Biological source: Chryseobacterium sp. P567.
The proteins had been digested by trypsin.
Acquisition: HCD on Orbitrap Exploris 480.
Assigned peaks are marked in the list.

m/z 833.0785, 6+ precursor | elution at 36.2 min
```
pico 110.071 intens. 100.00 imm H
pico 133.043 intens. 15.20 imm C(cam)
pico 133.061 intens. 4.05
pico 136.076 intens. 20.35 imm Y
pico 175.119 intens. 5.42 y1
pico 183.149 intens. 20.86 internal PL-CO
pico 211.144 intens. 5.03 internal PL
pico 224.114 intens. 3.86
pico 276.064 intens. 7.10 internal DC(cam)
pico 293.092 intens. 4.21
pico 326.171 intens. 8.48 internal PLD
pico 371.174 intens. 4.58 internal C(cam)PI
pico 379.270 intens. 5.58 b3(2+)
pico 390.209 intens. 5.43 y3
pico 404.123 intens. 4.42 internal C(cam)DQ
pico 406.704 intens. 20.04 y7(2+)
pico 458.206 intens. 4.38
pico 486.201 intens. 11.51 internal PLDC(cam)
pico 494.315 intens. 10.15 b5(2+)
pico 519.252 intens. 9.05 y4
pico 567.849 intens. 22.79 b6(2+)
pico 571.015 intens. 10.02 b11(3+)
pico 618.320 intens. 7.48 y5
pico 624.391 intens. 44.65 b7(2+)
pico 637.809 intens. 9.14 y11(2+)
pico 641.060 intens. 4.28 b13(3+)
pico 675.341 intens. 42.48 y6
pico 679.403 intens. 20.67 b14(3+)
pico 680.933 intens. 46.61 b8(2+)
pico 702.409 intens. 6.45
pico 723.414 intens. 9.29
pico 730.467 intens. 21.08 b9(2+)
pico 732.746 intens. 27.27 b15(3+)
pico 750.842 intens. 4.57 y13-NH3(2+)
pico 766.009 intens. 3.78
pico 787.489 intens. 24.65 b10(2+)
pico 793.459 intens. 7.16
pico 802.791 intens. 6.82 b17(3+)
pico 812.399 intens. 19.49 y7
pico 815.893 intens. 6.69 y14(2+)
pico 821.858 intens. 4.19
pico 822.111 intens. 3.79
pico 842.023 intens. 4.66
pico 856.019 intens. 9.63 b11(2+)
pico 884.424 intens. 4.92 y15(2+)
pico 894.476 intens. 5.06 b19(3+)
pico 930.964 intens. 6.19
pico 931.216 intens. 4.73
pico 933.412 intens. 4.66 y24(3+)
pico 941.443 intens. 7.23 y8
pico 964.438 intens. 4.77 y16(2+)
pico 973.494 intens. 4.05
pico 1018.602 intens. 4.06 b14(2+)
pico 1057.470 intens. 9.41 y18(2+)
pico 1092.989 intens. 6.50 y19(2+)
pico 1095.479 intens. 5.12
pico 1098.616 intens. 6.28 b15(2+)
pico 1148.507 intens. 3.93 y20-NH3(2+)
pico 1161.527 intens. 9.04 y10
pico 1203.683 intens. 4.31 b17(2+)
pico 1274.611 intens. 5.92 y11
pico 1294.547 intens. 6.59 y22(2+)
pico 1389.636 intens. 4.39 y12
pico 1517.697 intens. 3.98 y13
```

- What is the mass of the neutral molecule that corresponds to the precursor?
  A neutral mass of 4992.427 Da follows from (m/z − 1.00728) × 6.

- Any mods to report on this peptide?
  Yes. On the peptide: a TMT 6/10/11-plex tag on the N-terminus, a TMT 6/10/11-plex tag on K1, carbamidomethylation on C15, carbamidomethylation on C18 and carbamidomethylation on C24.

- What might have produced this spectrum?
  1) (tmt)-K(tmt)AVTEFLLVNHPLDC(cam)PIC(cam)DQAGEC(cam)HLQDLGYEHGVENTR - 99%